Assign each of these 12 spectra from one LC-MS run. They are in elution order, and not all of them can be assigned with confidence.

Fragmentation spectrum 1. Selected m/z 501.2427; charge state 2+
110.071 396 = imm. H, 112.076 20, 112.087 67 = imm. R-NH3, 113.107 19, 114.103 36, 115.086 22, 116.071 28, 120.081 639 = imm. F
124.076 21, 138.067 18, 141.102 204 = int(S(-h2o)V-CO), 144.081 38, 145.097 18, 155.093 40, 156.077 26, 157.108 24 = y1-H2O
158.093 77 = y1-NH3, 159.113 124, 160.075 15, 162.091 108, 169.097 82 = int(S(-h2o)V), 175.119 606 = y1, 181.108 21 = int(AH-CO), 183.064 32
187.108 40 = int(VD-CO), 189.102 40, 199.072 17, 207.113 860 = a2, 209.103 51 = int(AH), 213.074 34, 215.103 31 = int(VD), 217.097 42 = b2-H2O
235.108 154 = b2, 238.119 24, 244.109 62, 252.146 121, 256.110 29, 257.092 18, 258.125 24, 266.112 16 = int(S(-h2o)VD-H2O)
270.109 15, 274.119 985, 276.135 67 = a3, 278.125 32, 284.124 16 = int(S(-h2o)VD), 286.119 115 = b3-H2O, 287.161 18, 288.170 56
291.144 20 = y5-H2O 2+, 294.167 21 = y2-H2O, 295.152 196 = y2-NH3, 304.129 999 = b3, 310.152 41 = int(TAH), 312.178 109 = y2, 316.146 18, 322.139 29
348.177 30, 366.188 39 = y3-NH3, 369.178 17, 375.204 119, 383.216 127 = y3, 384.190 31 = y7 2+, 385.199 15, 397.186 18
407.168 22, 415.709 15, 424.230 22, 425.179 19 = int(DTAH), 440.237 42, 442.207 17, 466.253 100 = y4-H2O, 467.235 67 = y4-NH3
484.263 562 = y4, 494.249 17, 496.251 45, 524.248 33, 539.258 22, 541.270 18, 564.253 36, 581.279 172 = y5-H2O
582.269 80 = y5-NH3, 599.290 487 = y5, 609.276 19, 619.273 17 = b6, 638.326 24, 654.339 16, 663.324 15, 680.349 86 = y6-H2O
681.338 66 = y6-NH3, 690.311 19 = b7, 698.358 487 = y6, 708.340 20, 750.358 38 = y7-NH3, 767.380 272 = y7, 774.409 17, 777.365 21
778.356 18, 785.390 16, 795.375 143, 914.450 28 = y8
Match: SFS(-h2o)VDTAHR - 60%; SFSVD(-h2o)TAHR - 30%
Positional isomers that this scan does not fully resolve.
Protein: Dihydrofolate reductase HdrA (hdrA, P15093)

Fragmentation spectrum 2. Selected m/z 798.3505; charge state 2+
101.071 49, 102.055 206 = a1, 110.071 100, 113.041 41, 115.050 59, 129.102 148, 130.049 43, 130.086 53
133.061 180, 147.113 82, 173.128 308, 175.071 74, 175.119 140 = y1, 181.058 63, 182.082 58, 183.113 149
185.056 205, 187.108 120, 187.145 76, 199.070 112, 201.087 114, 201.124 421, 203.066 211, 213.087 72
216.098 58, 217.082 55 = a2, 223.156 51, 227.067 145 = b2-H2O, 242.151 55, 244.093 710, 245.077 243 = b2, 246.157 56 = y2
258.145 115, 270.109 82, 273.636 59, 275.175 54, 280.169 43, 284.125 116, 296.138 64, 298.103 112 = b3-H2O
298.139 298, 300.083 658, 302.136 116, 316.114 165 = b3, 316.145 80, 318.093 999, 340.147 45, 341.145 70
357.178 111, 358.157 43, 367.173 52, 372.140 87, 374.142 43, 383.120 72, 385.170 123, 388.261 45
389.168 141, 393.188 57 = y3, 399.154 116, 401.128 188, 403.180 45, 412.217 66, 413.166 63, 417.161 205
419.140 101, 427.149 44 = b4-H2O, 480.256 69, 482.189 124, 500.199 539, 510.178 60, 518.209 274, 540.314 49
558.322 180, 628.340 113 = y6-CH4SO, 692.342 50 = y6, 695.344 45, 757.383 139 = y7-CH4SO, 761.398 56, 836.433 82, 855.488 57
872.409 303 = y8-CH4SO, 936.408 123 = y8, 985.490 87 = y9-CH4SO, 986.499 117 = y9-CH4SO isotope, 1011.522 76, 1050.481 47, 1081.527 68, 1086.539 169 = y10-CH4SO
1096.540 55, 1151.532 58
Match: EDAETIDEGLEM(ox)AR with an M+1 precursor - 90%
Modified residues: oxidation on M12
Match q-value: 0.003
Residues whose order the peaks leave open: E1-D2, E4-I6, D7-E8, G9-E11

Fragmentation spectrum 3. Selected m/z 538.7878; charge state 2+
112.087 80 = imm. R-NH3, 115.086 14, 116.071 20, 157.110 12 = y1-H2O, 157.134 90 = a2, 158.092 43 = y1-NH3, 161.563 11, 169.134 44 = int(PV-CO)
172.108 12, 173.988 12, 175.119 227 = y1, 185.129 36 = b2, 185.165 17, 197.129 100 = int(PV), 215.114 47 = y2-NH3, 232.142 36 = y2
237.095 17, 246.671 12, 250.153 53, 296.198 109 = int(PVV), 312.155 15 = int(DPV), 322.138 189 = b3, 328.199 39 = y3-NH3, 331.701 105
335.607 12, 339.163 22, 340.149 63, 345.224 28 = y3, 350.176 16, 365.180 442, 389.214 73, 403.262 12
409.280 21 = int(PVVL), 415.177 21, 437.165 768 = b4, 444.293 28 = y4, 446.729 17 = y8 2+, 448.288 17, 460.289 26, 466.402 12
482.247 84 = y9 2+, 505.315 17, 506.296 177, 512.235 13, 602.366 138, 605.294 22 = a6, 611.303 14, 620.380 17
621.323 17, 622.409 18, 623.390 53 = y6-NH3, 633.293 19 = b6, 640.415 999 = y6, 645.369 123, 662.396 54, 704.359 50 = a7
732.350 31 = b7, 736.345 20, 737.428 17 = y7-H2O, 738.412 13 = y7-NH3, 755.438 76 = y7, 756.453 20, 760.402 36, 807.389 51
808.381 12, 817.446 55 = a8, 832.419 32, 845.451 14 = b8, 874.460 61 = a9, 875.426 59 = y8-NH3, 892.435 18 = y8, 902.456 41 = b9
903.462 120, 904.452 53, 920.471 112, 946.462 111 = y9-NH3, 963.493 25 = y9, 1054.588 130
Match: IADDPVVLGR with a sodium ion in place of a proton (+21.982 Da) (unlocalised) - 90%
Protein: Dihydrofolate reductase HdrA (hdrA, P15093)

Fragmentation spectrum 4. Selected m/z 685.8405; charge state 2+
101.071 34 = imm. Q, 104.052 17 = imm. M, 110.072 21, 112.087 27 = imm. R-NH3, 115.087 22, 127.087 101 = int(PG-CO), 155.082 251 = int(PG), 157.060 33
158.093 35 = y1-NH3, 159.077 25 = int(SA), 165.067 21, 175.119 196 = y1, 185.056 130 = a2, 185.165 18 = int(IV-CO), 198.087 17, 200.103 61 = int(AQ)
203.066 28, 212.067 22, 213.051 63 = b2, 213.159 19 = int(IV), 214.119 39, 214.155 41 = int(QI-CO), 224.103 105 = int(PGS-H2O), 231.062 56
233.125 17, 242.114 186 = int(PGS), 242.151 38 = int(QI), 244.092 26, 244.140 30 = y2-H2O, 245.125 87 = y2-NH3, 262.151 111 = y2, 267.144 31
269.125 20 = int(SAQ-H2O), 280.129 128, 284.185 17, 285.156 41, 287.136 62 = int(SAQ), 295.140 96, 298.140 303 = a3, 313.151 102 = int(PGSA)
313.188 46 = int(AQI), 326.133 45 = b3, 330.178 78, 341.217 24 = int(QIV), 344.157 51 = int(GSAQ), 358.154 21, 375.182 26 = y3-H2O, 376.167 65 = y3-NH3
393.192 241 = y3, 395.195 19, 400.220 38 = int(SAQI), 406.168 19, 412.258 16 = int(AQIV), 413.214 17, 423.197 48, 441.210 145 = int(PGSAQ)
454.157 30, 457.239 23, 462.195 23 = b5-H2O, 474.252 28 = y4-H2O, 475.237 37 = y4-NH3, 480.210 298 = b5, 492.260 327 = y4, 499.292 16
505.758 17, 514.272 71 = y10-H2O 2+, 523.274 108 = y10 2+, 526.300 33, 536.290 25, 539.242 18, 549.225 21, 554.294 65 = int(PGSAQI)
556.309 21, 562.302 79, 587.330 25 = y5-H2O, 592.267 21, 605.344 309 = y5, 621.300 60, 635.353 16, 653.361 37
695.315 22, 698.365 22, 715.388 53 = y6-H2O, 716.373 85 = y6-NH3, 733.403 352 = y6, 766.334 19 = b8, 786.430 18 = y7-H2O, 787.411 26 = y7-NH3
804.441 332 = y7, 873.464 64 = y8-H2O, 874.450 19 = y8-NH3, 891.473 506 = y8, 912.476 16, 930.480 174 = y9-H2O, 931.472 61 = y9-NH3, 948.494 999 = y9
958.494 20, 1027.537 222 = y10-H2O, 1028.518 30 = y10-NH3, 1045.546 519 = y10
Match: D(-h2o)DLPGSAQIVMSR - 40%; DD(-h2o)LPGSAQIVMSR - 40%
Positional isomers that this scan does not fully resolve.
Protein: Dihydrofolate reductase HdrA (hdrA, P15093)

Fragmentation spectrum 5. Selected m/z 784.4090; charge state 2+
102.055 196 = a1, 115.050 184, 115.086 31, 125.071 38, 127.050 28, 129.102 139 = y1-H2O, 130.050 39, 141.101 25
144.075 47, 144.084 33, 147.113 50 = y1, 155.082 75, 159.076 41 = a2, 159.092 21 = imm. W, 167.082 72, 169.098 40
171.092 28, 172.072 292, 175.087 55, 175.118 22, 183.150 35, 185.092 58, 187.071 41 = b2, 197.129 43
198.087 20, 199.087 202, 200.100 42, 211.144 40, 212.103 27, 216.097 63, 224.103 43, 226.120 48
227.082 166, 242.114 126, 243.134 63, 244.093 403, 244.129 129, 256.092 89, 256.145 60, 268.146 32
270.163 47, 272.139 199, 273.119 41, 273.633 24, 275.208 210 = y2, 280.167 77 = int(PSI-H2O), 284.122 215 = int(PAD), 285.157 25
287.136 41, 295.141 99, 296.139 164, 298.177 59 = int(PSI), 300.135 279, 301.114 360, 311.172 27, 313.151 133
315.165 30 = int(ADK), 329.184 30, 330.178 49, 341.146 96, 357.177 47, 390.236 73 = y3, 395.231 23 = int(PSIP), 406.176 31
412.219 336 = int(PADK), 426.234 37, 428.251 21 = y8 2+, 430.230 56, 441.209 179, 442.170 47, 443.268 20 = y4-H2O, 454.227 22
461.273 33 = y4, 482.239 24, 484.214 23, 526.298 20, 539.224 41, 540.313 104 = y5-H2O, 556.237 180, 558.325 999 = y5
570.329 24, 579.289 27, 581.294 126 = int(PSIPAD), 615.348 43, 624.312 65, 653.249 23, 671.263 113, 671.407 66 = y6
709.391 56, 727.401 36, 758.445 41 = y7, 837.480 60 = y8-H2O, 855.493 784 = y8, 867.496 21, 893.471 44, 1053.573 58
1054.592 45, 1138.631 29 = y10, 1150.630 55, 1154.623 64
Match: EGELPWPSIPADKK with an M+1 precursor - 90%
Modified residues: none
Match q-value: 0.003
Protein: dihydrofolate reductase (FQA18_05725, A0A558GCU3)
Residues whose order the peaks leave open: E1-G2, E3-L4, P5-W6

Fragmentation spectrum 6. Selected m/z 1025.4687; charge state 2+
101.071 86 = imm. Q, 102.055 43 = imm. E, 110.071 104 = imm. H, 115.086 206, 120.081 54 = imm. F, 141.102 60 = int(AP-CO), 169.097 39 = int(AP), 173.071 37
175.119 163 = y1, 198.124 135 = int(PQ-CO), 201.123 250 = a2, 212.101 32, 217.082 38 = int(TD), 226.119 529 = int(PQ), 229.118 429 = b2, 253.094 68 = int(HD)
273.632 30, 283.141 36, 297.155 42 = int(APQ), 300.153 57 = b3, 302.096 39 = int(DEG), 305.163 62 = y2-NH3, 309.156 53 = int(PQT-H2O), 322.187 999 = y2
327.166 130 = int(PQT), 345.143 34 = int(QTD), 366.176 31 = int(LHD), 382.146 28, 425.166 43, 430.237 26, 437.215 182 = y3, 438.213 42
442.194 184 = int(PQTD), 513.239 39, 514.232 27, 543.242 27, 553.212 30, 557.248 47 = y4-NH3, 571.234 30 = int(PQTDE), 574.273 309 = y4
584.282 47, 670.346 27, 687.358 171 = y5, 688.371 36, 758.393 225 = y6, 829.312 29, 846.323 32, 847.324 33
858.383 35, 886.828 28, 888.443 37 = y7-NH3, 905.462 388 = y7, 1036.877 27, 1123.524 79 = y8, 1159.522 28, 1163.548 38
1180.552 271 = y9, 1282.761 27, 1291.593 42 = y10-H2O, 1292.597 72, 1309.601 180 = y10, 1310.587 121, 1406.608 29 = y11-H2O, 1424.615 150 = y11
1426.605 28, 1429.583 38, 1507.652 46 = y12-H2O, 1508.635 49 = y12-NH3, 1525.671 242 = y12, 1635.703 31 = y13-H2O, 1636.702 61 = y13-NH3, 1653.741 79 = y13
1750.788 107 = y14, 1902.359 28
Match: VEAPQTDEGW(diox)FALHDFR - 90%
Modified residues: dioxidation on W10
Precursor error: +0.0 ppm
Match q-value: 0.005
Residues whose order the peaks leave open: V1-E2

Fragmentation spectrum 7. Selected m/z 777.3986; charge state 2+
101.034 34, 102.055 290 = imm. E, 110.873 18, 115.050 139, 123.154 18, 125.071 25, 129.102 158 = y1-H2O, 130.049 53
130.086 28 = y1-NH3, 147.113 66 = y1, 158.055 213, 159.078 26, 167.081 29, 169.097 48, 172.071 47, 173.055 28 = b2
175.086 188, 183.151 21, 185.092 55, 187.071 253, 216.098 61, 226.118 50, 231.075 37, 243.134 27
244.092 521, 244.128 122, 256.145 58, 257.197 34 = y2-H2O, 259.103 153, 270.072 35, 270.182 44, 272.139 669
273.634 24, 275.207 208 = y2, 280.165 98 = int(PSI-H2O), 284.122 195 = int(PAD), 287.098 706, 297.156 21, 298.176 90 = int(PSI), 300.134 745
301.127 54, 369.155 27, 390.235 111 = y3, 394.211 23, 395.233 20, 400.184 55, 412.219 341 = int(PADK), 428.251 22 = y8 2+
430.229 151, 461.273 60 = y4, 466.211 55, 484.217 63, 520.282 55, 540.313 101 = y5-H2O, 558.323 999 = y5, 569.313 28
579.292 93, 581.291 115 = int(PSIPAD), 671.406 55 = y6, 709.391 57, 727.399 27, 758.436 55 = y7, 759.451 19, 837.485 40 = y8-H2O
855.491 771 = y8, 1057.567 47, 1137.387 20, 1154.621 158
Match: DGELPWPSIPADKK with an M+1 precursor - 90%
Modified residues: none
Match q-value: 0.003
Protein: Dihydrofolate reductase HdrA (hdrA, P15093)
Residues whose order the peaks leave open: D1-G2, E3-W6

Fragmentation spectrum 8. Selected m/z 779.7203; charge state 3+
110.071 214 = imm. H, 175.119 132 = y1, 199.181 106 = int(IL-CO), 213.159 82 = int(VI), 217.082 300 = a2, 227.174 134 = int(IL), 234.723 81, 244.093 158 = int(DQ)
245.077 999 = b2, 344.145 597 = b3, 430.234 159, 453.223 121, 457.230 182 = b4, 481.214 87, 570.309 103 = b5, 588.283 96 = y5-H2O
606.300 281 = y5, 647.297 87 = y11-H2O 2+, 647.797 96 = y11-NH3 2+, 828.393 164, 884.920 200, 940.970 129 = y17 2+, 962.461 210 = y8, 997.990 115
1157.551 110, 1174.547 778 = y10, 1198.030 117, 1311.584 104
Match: DEVILIGATNHPDQLDSAAW(ox)R - 35%

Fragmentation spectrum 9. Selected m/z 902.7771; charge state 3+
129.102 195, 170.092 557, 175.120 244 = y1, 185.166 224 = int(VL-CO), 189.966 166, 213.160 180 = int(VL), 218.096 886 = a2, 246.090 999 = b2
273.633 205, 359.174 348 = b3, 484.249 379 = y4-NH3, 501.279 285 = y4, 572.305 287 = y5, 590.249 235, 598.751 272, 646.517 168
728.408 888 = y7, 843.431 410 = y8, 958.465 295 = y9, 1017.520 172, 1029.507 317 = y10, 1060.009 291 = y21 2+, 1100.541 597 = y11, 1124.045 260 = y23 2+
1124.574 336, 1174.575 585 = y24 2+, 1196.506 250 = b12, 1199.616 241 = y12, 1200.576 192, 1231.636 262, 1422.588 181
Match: NMITGASQADNAVLVVAADDGVAPQTR with a sodium ion in place of a proton (+21.982 Da) (unlocalised) - 90%

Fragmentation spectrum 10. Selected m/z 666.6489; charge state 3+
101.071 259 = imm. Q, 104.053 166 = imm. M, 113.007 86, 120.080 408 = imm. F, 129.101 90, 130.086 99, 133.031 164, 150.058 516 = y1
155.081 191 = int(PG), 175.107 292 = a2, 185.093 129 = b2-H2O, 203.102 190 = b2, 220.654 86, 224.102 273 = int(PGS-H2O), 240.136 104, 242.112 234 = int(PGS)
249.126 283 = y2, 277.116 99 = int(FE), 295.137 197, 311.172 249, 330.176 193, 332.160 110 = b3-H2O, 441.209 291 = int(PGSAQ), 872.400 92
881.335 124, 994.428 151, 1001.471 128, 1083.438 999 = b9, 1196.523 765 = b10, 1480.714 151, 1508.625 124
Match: TTFESMRDDLPGSAQIVM - 90%
Modified residues: none
Precursor error: +0.7 ppm
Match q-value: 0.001
Protein: Dihydrofolate reductase HdrA (hdrA, P15093)
Residues whose order the peaks leave open: F3-D9, P11-I16

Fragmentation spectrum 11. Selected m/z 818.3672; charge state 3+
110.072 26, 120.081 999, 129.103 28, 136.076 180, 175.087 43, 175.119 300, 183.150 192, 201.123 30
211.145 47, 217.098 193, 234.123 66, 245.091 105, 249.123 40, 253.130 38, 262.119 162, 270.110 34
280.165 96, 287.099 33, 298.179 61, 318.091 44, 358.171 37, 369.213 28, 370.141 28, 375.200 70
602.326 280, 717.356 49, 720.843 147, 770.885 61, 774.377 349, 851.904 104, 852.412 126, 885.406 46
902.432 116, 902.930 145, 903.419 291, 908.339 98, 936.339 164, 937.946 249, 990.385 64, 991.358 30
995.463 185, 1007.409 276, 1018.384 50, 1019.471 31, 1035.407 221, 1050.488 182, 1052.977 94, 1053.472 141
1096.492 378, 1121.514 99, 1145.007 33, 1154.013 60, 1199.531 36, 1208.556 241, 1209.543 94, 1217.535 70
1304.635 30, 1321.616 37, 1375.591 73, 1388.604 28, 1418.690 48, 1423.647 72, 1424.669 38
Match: no confident match

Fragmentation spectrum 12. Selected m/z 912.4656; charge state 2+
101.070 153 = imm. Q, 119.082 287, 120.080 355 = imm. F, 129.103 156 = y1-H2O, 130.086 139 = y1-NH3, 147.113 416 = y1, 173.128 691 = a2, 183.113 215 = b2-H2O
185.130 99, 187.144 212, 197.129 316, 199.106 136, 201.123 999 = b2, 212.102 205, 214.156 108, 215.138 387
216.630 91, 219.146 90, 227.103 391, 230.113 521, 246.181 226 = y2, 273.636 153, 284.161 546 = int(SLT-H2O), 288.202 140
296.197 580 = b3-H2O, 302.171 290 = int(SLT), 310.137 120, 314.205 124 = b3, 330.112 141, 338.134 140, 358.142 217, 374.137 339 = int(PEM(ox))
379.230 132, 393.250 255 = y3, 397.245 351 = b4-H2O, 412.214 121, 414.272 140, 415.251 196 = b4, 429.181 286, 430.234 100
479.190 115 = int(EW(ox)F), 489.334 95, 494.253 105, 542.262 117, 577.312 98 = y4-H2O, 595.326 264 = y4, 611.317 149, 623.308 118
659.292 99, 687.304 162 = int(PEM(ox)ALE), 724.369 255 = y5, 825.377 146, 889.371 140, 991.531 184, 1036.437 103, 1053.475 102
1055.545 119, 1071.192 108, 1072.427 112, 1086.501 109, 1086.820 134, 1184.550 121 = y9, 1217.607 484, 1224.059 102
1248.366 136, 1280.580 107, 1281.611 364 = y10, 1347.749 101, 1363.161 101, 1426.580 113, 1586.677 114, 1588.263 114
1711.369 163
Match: LSLTQPEM(ox)ALEW(ox)FVK - 90%
Modified residues: oxidation on M8 and oxidation on W12
Precursor error: -0.5 ppm
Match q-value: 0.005
Residues whose order the peaks leave open: L1-S2, E7-L10

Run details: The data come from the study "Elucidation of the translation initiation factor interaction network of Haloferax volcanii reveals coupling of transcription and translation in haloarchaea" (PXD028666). The specimen is from Haloferax volcanii. Sample details: material: cytoplasmic extract, nickel affinity eluate; extract: His6-tag co-affinity isolation, tryptic digest. enzyme=trypsin. Acquired on LTQ Orbitrap Velos with HCD.